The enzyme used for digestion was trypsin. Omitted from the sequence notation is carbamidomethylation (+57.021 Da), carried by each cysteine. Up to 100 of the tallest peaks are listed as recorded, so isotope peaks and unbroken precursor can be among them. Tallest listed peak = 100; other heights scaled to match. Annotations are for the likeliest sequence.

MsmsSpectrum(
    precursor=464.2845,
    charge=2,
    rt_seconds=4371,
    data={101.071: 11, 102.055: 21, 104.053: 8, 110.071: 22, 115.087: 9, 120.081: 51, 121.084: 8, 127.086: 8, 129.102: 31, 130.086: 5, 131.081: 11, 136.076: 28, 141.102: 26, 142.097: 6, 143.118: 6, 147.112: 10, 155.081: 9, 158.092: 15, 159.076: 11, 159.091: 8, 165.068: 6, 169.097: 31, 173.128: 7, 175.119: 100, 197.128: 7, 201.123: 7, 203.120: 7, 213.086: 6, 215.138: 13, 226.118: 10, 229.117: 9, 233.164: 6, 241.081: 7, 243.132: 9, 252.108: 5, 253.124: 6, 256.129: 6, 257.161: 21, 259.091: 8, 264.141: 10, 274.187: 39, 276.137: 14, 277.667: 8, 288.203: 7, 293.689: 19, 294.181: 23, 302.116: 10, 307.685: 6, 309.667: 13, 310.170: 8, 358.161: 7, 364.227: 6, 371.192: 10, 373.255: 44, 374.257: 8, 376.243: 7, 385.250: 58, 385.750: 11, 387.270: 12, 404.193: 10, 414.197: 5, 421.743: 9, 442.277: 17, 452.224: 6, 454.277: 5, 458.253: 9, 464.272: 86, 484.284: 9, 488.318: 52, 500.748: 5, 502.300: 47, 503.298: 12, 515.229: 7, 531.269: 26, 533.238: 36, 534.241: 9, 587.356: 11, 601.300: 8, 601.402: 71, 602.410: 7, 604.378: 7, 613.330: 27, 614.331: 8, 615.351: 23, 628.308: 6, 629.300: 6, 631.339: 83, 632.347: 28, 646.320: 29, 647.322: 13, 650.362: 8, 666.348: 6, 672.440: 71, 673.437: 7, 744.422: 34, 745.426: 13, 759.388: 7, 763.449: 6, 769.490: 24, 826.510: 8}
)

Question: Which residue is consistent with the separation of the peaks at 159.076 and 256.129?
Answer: Gap: 97.053 | Match: proline (P) | Residue mass: 97.053

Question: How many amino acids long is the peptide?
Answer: Residue count: 9.

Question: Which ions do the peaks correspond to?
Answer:
175.119 → y1
274.187 → y2
387.270 → y3
488.318 → y4
601.402 → y5
672.440 → y6
769.490 → y7
385.250 → y7²⁺
826.510 → y8
159.076 → b2
256.129 → b3
158.092 → y1-NH3
257.161 → y2-NH3
376.243 → y7-H2O²⁺
131.081 → a2
226.118 → internal-GPA
385.750 → y7²⁺+i
602.410 → y5+i
673.437 → y6+i

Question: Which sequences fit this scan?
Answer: TGPALTLVR (prob. 99%)

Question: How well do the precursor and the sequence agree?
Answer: Referenced to the computed m/z of 464.2847, the error is -0.5 ppm.